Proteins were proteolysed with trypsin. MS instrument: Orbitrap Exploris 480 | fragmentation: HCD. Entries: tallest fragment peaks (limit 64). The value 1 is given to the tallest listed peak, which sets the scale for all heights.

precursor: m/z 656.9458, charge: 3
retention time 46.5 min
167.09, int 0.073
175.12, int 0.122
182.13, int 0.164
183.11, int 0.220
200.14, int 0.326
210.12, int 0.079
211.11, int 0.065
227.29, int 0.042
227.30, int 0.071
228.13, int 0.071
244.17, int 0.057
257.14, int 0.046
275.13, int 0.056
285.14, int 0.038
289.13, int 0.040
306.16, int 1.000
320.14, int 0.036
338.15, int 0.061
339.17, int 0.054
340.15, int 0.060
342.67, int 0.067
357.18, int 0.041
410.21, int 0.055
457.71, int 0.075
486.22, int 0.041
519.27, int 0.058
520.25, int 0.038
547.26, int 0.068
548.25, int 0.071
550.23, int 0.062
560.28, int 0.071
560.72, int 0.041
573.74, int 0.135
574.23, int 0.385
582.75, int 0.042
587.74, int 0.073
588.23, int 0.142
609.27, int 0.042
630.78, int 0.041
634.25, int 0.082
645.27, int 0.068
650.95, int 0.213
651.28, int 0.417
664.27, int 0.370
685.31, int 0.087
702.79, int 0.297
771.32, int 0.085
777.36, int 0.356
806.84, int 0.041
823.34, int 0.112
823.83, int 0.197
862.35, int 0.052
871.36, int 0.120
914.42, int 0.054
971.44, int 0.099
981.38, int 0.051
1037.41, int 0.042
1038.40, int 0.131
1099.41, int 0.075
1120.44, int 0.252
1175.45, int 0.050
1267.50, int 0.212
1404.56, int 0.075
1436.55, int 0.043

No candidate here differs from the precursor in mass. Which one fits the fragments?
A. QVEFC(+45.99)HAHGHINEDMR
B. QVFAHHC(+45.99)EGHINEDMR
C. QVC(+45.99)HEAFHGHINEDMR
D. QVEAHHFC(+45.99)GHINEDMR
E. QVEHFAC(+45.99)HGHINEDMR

Which one? D, QVEAHHFC(+45.99)GHINEDMR. Matches among the b and y ions: 13 for A, 11 for B, 11 for C, 20 for D and 13 for E.

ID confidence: near certain
Identified fragments: 175.12: y1, 200.14: a2, 210.12: b2-H2O, 211.11: b2-NH3, 228.13: b2, 257.14: internal HF-CO, 275.13: internal HH, 285.14: internal HF, 289.13: y2-NH3, 306.16: y2, 320.14: internal EAH-H2O, 338.15: internal EAH, 339.17: b3-H2O, 340.15: b3-NH3, 342.67: b6-H2O 2+, 357.18: b3, 410.21: b4-H2O, 457.71: y7 2+, 486.22: y8 2+, 547.26: b5-H2O, 548.25: b5-NH3, 550.23: y4, 560.72: y9 2+, 587.74: b10-H2O 2+, 588.23: b10-NH3 2+, 634.25: y10 2+, 650.95: precursor-H2O 3+, 651.28: precursor-NH3 3+, 664.27: y5, 685.31: b6-NH3, 702.79: y11 2+, 771.32: y12 2+, 777.36: y6, 806.84: y13 2+, 823.34: b14-H2O 2+, 823.83: b14-NH3 2+, 862.35: y14-H2O 2+, 871.36: y14 2+, 914.42: y7, 971.44: y8, 981.38: b8-NH3, 1037.41: b9-H2O, 1038.40: b9-NH3, 1120.44: y9, 1175.45: b10-NH3, 1267.50: y10, 1404.56: y11